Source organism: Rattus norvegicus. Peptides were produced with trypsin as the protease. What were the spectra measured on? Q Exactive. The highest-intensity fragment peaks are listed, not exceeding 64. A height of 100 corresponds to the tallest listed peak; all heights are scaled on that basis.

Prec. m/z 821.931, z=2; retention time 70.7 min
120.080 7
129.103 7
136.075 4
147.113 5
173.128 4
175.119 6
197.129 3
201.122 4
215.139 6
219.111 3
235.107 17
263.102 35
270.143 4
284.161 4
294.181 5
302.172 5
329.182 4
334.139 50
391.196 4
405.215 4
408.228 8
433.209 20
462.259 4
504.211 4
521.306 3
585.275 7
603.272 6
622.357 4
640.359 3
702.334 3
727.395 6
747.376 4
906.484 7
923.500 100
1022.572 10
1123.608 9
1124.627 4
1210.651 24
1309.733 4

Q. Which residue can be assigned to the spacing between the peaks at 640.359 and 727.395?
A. The match is serine (S): gap 87.036, residue mass 87.032.

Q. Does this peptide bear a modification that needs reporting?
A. No reportable modification.

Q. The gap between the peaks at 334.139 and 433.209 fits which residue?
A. The gap equals 99.070 and corresponds to valine (V), which has a residue mass of 99.068.

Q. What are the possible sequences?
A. DFAVSTVPVSGASHLR
Confidence in the match: almost certain
Not ruled out: -

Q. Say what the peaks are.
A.
923.50,y9
334.14,b3
263.10,b2
1210.65,y12
433.21,b4
235.11,a2
1022.57,y10
1123.61,y11
408.23,y3-NH3
906.48,y9-NH3
120.08,F immonium
175.12,y1
727.40,y7
603.27,b6-H2O
284.16,internal PVS
201.12,internal TV
405.22,y8-NH3++
173.13,internal TV-CO
1309.73,y13
462.26,y9++
702.33,b7-H2O
197.13,internal VP
640.36,y6
219.11,internal FA

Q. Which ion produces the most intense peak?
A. The signal at m/z 923.500 corresponds to y9, namely the last 9 residues (PVSGASHLR), charge 1+.

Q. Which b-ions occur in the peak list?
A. b2, b3 and b4.